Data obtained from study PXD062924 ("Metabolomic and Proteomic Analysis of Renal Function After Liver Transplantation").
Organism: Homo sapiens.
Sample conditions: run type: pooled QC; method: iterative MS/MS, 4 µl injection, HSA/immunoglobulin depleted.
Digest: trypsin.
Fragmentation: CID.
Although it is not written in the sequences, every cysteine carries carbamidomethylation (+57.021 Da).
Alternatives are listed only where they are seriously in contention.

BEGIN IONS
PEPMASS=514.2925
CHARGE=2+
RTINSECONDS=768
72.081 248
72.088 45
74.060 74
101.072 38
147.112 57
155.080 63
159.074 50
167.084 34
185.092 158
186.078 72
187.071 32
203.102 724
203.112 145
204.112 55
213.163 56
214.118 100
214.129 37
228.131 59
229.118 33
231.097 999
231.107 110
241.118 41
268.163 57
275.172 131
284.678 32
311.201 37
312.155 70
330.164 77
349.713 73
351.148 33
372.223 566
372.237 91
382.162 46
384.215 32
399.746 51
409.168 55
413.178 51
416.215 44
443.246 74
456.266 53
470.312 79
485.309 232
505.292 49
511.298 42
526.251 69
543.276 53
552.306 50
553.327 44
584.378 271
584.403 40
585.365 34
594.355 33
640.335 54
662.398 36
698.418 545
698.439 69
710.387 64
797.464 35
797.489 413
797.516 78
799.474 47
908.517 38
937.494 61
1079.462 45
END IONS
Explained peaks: 147.11 = y1 | 275.17 = y3 | 372.22 = y4 | 485.31 = y5 | 584.38 = y6 | 698.42 = y7 | 349.71 = y7++ | 797.49 = y8 | 231.10 = b2 | 330.16 = b3 | 543.28 = b5 | 908.52 = y9-H2O | 312.16 = b3-H2O | 526.25 = b5-NH3 | 74.06 = a1 | 203.10 = a2 | 505.29 = parent-H2O++ | 155.08 = int(PG) | 214.12 = int(VN) | 229.12 = int(EV) | 268.16 = int(LPG) | 72.08 = Imm-V
Putative IDs:
1) TEVNVLPGAK (very high, 99%)
Mods: none | Molecular formula: C45H78N12O15 | Monoisotopic mass: 1026.5710 Da | Matched intensity: 68% | Order taken from the database: T1-E2, G8-A9